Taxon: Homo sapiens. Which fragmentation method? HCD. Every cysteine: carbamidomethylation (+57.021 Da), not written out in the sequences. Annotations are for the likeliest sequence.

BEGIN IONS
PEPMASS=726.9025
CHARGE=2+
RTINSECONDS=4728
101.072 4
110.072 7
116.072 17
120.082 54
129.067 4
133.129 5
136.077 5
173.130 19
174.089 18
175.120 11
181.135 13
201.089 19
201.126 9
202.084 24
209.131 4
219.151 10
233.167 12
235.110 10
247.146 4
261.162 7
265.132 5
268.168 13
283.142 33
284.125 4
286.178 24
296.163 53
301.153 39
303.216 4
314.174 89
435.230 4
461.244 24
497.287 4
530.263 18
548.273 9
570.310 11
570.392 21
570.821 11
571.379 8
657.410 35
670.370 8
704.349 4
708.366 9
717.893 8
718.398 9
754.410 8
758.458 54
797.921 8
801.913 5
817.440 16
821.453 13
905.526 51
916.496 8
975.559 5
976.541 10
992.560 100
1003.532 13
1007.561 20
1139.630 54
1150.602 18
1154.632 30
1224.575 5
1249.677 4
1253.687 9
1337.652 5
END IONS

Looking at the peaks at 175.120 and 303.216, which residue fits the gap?
Measured gap 128.096 versus residue mass 128.095: a match to lysine (K).

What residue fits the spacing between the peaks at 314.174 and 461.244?
Between the peaks lies a gap of 147.070, matching phenylalanine (F), for which the residue mass is 147.068.

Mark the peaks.
175.12 is y1 +R, 303.22 is y2 +K, 657.41 is y6, 758.46 is y7 +T, 905.53 is y8 +F, 992.56 is y9 +S, 1139.63 is y10 +F, 670.37 is y12++ +SL, 201.09 is b2 +(ac)-AS, 314.17 is b3 +L, 461.24 is b4 +F, 548.27 is b5 +S, 296.16 is b3-H2O, 530.26 is b5-H2O, 286.18 is a3, 717.89 is parent-H2O++, 173.13 is int. SL-CO, 201.13 is int. SL, 233.17 is int. LF-CO, 235.11 is int. FS, 261.16 is int. LF, 268.17 is int. PAV, 435.23 is int. SLFS, 120.08 is imm F, 718.40 is parent-H2O++ isotope

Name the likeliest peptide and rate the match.
(ac)-ASLFSFTSPAVKR, 99%

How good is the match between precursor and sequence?
The m/z calculates to 726.8959, so the error is +9.1 ppm.

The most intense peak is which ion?
The peak at m/z 992.560 comes from y9, that is, the last 9 residues (SFTSPAVKR), charge 1+.